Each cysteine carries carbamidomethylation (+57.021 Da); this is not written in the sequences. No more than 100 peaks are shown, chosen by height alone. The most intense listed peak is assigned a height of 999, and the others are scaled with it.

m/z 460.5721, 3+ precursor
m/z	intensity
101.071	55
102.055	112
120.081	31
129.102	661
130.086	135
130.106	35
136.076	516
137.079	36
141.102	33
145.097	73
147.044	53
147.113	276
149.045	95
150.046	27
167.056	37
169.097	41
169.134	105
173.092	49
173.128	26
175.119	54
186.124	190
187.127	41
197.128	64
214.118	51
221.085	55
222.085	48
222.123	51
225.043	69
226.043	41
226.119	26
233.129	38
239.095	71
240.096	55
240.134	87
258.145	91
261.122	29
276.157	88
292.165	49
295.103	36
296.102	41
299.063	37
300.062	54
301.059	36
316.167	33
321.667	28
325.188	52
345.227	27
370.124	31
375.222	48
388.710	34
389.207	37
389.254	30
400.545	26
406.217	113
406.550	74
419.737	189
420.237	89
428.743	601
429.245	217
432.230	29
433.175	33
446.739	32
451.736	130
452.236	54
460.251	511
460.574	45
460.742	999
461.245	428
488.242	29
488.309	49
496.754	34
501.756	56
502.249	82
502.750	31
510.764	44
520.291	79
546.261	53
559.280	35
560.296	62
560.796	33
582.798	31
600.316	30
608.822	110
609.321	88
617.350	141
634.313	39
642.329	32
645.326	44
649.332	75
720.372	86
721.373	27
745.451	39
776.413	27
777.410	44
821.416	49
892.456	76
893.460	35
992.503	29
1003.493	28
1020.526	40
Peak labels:
147.113,y1 +K
389.254,y3 +NK
520.291,y4 +M
649.332,y5 +E
720.372,y6 +A
821.416,y7 +T
892.456,y8 +A
446.739,y8 2+
1020.526,y9 +Q
510.764,y9 2+
560.296,y10 2+ +V
608.822,y11 2+ +P
406.217,y11 3+
261.122,b2 +YP
488.242,b4 +VQ
559.280,b5 +A
129.102,y1-H2O
130.086,y1-NH3
316.167,y5-H2O 2+
1003.493,y9-NH3
501.756,y9-H2O 2+
502.249,y9-NH3 2+
600.316,y11-NH3 2+
642.329,b6-H2O
233.129,a2
460.574,precursor 3+
325.188,internal PVQ
433.175,internal TAEM
101.071,imm(Q)
102.055,imm(E)
136.076,imm(Y)
130.106,y1-H2O isotope
137.079,imm(Y) isotope
406.550,y11 3+ isotope
502.750,y9-NH3 2+ isotope
560.796,y10 2+ isotope
609.321,y11 2+ isotope
721.373,y6 isotope
893.460,y8 isotope
Best match: YPVQATAEMNKK, very high
Formula: C60H98N16O19S
Calculated mass: 1378.6915 Da
Error: +2.2 ppm
Bonds covered: 10 of 11
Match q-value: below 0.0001
Measured neutral mass: 1378.694 Da
Stretches of unproven order: N10-K11

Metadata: Protease for the digest: trypsin. MS/MS on Orbitrap Exploris 480, fragmentation by HCD.